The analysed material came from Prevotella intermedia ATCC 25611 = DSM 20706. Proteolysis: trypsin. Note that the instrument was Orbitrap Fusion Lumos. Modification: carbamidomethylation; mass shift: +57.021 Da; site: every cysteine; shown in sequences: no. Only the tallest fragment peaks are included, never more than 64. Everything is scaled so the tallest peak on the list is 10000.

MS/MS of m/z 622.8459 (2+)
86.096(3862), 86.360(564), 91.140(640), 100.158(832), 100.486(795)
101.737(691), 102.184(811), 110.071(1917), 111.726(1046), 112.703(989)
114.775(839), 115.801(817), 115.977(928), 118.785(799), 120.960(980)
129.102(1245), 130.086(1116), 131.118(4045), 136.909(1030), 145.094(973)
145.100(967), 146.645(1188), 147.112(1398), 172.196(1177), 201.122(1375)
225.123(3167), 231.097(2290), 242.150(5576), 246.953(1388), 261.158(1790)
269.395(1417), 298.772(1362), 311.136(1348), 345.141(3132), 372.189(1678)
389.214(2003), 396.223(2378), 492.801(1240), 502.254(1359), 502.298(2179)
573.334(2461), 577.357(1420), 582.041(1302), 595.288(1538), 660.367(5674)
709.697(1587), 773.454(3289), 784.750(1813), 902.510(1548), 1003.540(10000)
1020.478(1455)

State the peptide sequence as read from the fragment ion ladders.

A neutral mass of 1243.677 Da follows from the precursor at m/z 622.8459 with charge 2+.

y ladder (C-terminus first), start = water + proton (19.018):
y1 147.112: +128.094 = K
y2 261.158: +114.046 = N
y3 389.214: +128.056 = Q
y4 502.298: +113.084 = L/I
y5 573.334: +71.036 = A
y6 660.367: +87.033 = S
y7 773.454: +113.087 = L/I
y9 1003.540: +230.086 = a mass that would fit E + T
Final y -> MH+: 241.14 = a mass that would fit L/I + Q

These steps get as far as <gap 241.14><gap 230.086>LSALQNK, leaving the gaps open. Mass does not tell L from I, so L stands for either.

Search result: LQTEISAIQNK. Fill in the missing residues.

LQ accounts for the 241.14 gap (calc. 241.143).
TE accounts for the 230.086 gap (calc. 230.090).
Total: 1243.677 Da calculated, 1243.677 Da from the precursor.

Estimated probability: 0.99
Ions assigned:
mz,ion
147.112,y1
261.158,y2
389.214,y3
502.298,y4
573.334,y5
660.367,y6
773.454,y7
1003.540,y9
242.150,b2
129.102,y1-18
130.086,y1-17
372.189,y3-17
225.123,b2-17
201.122,internal IS
231.097,internal TE
86.096,imm(L/I)